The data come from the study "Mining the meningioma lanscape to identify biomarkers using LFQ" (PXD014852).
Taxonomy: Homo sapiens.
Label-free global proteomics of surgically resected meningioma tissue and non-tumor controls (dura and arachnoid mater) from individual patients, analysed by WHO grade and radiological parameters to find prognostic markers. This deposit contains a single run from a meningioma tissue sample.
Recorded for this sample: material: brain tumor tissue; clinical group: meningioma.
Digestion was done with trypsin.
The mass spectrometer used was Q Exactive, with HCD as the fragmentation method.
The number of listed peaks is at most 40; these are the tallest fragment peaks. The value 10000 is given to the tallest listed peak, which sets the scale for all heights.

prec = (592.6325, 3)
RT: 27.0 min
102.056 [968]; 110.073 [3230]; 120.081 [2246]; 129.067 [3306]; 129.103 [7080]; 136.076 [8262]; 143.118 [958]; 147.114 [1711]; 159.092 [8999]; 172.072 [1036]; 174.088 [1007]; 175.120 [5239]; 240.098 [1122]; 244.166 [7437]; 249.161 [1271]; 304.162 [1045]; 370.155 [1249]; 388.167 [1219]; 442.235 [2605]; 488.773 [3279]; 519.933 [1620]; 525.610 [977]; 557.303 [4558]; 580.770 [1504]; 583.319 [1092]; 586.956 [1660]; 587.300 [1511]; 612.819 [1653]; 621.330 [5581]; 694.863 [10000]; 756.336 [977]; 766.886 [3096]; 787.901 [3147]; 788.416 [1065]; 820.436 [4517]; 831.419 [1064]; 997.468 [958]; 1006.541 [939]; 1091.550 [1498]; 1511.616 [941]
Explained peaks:
y1 +R: 175.120
y2 +E: 304.162
y8: 820.436
y9++ +R: 488.773
y10++ +H: 557.303
y11++ +Q: 621.330
y12++ +F: 694.863
y13++ +W: 787.901
y13+++: 525.610
y14++ +S: 831.419
b3 +NSW: 388.167
y11-NH3++: 612.819
b3-H2O: 370.155
a2: 174.088
parent-NH3+++: 586.956
internal-GA: 129.067
immonium E: 102.056
immonium H: 110.073
immonium F: 120.081
immonium W: 159.092
ID: NSWFQHRPPGAPPER
Certainty: very high
Modified residues: none
Molecular formula: C80H114N26O21
Monoisotopic mass: 1774.8652 Da
Error: +5.9 ppm
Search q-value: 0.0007
Organism: Homo sapiens
Order not fixed by the main ion series: P8-P13